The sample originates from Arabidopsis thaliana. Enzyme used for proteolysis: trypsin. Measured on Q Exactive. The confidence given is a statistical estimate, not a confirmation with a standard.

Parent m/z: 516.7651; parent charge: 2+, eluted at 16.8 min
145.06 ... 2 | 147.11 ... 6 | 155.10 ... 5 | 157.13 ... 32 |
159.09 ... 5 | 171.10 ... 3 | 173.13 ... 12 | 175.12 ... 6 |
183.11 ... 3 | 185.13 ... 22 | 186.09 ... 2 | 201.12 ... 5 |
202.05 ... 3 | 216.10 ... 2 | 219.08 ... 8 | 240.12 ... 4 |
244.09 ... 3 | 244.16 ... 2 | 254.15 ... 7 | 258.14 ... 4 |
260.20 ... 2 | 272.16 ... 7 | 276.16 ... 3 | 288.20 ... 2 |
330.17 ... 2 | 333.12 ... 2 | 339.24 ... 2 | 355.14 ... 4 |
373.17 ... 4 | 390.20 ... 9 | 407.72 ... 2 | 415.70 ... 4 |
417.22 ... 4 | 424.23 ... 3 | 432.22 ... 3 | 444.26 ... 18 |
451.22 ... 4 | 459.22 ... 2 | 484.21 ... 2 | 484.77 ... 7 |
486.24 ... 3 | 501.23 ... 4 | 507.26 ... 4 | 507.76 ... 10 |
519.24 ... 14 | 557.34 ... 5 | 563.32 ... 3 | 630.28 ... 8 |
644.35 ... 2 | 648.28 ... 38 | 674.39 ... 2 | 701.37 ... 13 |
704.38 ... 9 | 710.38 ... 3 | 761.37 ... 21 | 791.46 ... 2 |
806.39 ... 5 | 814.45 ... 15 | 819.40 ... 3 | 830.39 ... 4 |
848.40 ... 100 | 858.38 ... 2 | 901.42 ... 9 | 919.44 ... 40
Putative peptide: LASLEENEK, probability 99%
Modified residues: none
Error: +2.1 ppm
Bonds covered: 8 of 8
Neutral mass: 1031.516 Da
Residues whose order the peaks leave open: none
Fragment annotation: y1 at 147.11, a2 at 157.13, int(SL-CO) at 173.13, int(SL-H2O) at 183.11, b2 at 185.13, int(SL) at 201.12, int(EN-CO) at 216.10, int(EN) at 244.09, a3 at 244.16, b3-H2O at 254.15, y2-H2O at 258.14, b3 at 272.16, y2 at 276.16, int(SLE) at 330.17, y3-NH3 at 373.17, y3 at 390.20, y7-H2O^2+ at 415.70, y8-H2O^2+ at 451.22, y4-H2O at 501.23, precursor-H2O^2+ at 507.76, y4 at 519.24, y5-H2O at 630.28, y5 at 648.28, y6 at 761.37, y7-H2O at 830.39, y7 at 848.40, y8-H2O at 901.42, y8 at 919.44